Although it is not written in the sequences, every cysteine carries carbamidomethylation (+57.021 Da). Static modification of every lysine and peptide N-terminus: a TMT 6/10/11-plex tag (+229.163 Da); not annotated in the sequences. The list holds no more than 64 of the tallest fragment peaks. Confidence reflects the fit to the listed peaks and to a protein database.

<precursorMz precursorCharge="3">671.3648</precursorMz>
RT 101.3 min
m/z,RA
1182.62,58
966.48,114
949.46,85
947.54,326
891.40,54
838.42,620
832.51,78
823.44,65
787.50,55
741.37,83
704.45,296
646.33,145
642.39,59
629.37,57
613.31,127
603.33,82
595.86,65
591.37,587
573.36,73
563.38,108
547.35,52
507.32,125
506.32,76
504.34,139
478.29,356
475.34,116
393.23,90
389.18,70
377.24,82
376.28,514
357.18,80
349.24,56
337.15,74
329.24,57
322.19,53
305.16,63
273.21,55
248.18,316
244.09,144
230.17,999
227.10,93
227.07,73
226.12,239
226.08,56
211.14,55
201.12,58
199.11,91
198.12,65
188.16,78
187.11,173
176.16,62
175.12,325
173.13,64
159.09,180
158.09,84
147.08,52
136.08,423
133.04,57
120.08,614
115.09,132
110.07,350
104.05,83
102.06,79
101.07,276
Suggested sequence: FTIIQDVQPQYQFR - 99%
Formula: C91[13C]4H143N22[15N]O25
Theoretical neutral mass: 2011.0730 Da
Bond coverage: 12 of 13
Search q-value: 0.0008
Neutral mass: 2011.073 Da
Order not shown by the fragments: Y11-Q12
Labelled peaks: 101.07: immonium Q; 120.08: immonium F; 136.08: immonium Y; 158.09: y1-NH3; 175.12: y1; 198.12: QP-CO internal; 226.12: QP internal; 230.17: tag ion; 244.09: QD internal; 305.16: y2-NH3; 322.19: y2; 349.24: a1; 357.18: IQD internal; 377.24: b1; 389.18: PQY internal; 478.29: b2; 563.38: a3; 573.36: b3-H2O; 591.37: b3; 613.31: y4; 704.45: b4; 741.37: y5; 832.51: b5; 838.42: y6; 947.54: b6; 949.46: y7-NH3; 966.48: y7

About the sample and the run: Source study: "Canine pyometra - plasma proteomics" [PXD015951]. Origin (species): Canis lupus familiaris. Recorded for this sample: material: blood plasma. Digested with trypsin. Acquired on Q Exactive Plus.